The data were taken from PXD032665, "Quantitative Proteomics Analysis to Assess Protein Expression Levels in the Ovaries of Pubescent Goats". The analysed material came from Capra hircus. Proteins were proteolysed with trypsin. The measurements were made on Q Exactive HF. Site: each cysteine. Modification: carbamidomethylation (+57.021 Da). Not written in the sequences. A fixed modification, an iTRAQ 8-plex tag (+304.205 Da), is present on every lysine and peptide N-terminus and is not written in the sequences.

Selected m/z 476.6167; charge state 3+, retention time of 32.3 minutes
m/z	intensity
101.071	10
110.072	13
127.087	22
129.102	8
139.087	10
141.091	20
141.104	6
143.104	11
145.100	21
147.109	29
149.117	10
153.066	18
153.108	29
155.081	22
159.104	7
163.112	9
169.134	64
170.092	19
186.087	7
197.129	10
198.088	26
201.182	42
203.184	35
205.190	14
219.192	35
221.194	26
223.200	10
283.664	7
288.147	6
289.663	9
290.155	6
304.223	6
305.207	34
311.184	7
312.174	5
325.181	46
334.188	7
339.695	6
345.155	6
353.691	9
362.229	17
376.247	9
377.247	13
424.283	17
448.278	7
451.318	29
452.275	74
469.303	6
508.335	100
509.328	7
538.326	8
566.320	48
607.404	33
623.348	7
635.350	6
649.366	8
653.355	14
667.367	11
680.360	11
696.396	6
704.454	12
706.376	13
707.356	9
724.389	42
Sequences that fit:
  FNTGPVGK (prob. 99%)
PTMs: only the fixed ones; Molecular formula: C51[13C]14H106N16[15N]2O17; Intensity explained: 34%; Bond coverage: 7 of 7; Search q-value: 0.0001; Observed mass: 1426.828 Da
Identified fragments: y2 (508.34), b1 (452.28), b2 (566.32), b4 (724.39), y3 (607.40), y1 (451.32), a1 (424.28), b4-H2O (706.38), y4 (704.45), b3 (667.37), b4-NH3 (707.36), a2 (538.33), a4 (696.40)